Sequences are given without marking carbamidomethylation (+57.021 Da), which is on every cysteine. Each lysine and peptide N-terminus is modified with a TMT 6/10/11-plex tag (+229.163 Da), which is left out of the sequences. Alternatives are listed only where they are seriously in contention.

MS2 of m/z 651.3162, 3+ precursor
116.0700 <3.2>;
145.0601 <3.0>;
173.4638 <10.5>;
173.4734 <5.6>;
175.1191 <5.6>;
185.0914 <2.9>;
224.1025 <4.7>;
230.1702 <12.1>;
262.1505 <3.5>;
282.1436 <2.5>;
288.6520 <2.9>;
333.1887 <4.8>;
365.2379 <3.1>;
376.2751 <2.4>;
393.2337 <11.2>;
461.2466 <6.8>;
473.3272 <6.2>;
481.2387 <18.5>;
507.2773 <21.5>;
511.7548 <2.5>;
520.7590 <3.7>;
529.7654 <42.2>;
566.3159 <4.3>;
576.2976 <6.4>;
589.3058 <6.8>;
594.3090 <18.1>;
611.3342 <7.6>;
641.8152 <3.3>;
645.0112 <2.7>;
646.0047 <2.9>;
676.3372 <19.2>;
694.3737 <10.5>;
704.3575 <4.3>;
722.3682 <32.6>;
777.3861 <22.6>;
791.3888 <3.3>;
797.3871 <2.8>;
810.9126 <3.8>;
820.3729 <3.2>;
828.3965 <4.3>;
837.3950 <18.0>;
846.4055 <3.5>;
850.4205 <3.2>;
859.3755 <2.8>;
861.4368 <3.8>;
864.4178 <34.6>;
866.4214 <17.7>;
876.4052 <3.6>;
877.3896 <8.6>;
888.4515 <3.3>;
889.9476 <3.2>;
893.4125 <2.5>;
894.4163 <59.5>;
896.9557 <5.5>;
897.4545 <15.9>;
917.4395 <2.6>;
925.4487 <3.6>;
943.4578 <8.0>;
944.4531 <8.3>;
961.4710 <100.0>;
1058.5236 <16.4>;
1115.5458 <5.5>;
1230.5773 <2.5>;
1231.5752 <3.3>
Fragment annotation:
| m/z | ion |
|---|---|
| 175.1191 | y1 |
| 262.1505 | y2 |
| 333.1887 | y3 |
| 461.2466 | y4 |
| 589.3058 | y5 |
| 676.3372 | y6 |
| 777.3861 | y7 |
| 864.4178 | y8 |
| 961.4710 | y9 |
| 481.2387 | y9++ |
| 1058.5236 | y10 |
| 529.7654 | y10++ |
| 1115.5458 | y11 |
| 1230.5773 | y12 |
| 393.2337 | b1 |
| 507.2773 | b2 |
| 594.3090 | b3 |
| 722.3682 | b4 |
| 837.3950 | b5 |
| 894.4163 | b6 |
| 846.4055 | y8-H2O |
| 943.4578 | y9-H2O |
| 944.4531 | y9-NH3 |
| 520.7590 | y10-H2O++ |
| 576.2976 | b3-H2O |
| 704.3575 | b4-H2O |
| 820.3729 | b5-NH3 |
| 876.4052 | b6-H2O |
| 877.3896 | b6-NH3 |
| 365.2379 | a1 |
| 566.3159 | a3 |
| 694.3737 | a4 |
| 866.4214 | a6 |
| 185.0914 | internal PS |
| 282.1436 | internal PPS |
| 230.1702 | tag ion |
| 1231.5752 | y12 M+1 |
Matches:
  YNSQN[+0.9840]GPPSTSQQASR, probability 99%
PTMs: deamidation on N5
Calculated monoisotopic mass: 1950.9234 Da
Precursor neutral mass: 1950.927 Da
Residues the ladder does not order: none

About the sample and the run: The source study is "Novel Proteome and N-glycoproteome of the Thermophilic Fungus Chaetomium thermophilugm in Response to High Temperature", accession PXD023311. The sample is from Thermochaetoides thermophila. Sample conditions: strain: CGMCC 3.17990; material: mycelium; medium: CCM medium; time: 3 days growth; temperature: 30, 50 and 55 °C mixed in one TMT set; fraction: 4. The digest was prepared with trypsin. How were the spectra acquired? On Q Exactive Plus, using HCD.